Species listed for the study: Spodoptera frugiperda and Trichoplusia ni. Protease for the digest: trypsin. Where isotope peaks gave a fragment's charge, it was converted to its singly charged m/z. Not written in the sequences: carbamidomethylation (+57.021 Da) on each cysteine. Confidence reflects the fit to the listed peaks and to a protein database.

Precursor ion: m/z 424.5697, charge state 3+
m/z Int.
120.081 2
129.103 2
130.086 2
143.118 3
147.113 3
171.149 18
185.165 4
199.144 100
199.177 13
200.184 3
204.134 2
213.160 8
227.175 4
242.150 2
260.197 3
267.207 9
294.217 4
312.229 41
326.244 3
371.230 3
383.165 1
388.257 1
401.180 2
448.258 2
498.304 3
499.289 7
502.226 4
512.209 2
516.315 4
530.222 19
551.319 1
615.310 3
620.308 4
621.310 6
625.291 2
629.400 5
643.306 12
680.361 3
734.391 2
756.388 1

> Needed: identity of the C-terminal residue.
Lysine, K.

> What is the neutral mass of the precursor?
Mass (neutral) 1270.687 Da, computed as (m/z − 1.00728) × 3.

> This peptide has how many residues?
A total of 10 residues.

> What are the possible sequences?
ERDELLQQLK
ID confidence: firm, 99%

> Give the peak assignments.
[(129.103, "y1-H2O"), (130.086, "y1-NH3"), (147.113, "y1"), (260.197, "y2"), (371.230, "y3-NH3"), (383.165, "b3-H2O"), (388.257, "y3"), (401.180, "b3"), (498.304, "y4-H2O"), (499.289, "y4-NH3"), (502.226, "a4"), (512.209, "b4-H2O"), (516.315, "y4"), (530.222, "b4"), (615.310, "a5"), (625.291, "b5-H2O"), (629.400, "y5"), (643.306, "b5"), (756.388, "b6")]

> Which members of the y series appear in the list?
y1, y2, y3, y4 and y5.

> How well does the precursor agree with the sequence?
Theoretical m/z 424.5700; mass error -0.7 ppm.

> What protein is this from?
SFRICE_011331 (SFRICE_011331, A0A2H1WQ29, Spodoptera frugiperda), residues 581 to 590; the same sequence is also encoded elsewhere (other genes: 2).